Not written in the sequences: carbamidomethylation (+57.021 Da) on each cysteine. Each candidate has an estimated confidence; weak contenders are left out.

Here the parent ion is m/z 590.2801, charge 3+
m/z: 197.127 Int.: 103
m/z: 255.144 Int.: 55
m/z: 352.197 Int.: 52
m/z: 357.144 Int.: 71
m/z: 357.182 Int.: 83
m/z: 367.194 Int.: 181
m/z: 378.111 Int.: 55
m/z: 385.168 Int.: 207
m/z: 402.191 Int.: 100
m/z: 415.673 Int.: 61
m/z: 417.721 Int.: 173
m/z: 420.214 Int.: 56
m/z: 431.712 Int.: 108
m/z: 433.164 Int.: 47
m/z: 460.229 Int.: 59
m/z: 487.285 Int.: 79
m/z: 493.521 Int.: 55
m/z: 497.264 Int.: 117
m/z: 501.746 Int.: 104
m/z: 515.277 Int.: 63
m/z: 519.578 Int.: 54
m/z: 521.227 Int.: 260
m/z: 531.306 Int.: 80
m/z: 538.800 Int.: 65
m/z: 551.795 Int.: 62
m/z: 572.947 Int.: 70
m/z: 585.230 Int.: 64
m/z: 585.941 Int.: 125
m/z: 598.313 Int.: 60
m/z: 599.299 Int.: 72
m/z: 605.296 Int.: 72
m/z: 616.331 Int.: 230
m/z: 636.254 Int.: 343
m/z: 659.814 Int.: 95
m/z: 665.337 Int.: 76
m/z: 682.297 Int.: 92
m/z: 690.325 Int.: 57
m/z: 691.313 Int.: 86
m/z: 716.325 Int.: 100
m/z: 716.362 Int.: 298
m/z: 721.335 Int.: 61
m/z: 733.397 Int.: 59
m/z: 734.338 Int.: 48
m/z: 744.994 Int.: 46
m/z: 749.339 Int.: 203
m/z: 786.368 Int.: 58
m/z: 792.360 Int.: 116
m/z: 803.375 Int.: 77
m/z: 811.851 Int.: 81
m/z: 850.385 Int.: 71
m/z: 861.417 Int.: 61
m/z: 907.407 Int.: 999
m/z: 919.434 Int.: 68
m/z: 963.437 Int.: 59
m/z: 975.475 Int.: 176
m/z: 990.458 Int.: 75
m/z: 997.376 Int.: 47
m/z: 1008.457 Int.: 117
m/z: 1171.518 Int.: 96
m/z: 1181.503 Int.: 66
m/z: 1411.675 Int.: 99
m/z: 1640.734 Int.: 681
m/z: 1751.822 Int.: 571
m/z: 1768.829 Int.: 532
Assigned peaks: 521.23: y3 +CWR, 636.25: y4 +D, 749.34: y5 +L, 850.39: y6 +T, 907.41: y7 +G, 1008.46: y8 +T, 1171.52: y9 +Y, 792.36: y13++, 1640.73: y14 +G, 598.31: b6, 431.71: b8++ +YT, 919.43: b9 +G, 460.23: b9++, 990.46: y8-H2O, 811.85: y14-H2O++, 501.75: b10-H2O++
Best hit: KGAD[Dehydrated]IMYTGTLDCWR (confidence 80%)
Measured neutral mass: 1767.818 Da

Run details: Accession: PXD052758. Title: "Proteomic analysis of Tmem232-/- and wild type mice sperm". The biological material was derived from Mus musculus. Sample conditions: material: sperm from caudal epididymis; time: 8 weeks old; multiplexed genotypes: Tmem232 knockout and wild type. Protease used: trypsin. The mass spectrometer was timsTOF Pro. Fragments with a clear isotope pattern were recalculated as singly charged ions.